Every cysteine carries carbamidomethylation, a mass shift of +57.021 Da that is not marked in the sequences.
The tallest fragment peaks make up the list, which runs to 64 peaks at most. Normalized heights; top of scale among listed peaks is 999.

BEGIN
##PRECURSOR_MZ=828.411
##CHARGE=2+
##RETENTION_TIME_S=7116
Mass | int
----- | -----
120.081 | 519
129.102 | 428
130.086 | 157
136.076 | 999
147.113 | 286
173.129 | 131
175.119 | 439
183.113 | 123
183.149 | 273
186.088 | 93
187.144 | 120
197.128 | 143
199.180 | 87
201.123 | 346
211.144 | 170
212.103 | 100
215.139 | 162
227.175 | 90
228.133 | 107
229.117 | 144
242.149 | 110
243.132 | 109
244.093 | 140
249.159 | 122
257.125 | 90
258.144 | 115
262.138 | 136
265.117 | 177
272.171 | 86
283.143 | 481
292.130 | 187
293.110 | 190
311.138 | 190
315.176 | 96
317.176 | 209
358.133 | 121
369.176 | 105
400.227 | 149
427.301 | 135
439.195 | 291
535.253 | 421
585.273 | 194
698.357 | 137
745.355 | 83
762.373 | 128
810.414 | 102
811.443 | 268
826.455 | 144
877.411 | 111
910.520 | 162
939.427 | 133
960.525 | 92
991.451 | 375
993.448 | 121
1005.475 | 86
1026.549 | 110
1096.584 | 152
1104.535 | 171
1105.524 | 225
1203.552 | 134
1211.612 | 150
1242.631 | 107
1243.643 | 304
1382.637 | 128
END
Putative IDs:
* FYQILNDQVCIDK (very strong)
Modifications: only the fixed ones; Chemical formula: C74H114N18O23S; Explained intensity: 41%; Bond coverage: 9 of 12; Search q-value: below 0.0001; Source protein: Putative adamts (A disintegrin and metalloprotease) (A0A3Q0KP96); Residues: 456-468; Taxon: Schistosoma mansoni
Fragment assignments: 147.113 y1; 262.138 y2; 535.253 y4; 762.373 y6; 877.411 y7; 991.451 y8; 1104.535 y9; 311.138 b2; 439.195 b3; 129.102 y1-H2O; 130.086 y1-NH3; 745.355 y6-NH3; 1005.475 b8-NH3; 283.143 a2; 358.133 internal-NDQ; 120.081 F immonium; 136.076 Y immonium

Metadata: Sample origin: Schistosoma mansoni. Experimental condition: material: male head; time: adult, 45 days after mouse infection; sex: male. The digesting enzyme was trypsin.